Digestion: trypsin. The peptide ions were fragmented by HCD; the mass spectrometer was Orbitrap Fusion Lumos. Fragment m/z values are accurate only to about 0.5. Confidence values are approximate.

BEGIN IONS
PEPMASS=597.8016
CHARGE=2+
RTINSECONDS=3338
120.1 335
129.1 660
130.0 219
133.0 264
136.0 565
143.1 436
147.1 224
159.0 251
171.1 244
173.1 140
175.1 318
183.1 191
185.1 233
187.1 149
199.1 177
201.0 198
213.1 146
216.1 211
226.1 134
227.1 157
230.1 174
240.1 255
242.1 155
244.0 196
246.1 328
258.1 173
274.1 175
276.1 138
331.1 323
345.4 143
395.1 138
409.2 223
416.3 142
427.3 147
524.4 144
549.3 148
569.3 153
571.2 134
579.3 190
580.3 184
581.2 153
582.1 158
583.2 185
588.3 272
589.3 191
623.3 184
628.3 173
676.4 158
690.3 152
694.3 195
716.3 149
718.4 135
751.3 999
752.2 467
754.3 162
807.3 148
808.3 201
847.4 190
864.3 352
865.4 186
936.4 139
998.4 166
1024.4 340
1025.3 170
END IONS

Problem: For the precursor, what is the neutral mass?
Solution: In daltons, 1193.589, from (m/z − 1.00728) × 2.

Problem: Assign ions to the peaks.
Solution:
175.1 → y1 +R
409.2 → y3 +SF
623.3 → y5 +VD
694.3 → y6 +A
751.3 → y7 +G
864.3 → y8 +I
1024.4 → y9 +C(+57.02)
171.1 → b2 +AV
331.1 → b3 +C(+57.02)
143.1 → a2
120.1 → imm(F)
752.2 → y7 iso1
865.4 → y8 iso1
1025.3 → y9 iso1

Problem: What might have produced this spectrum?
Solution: AVC(+57.02)IGAVDSFR
Assignment confidence: high, 99%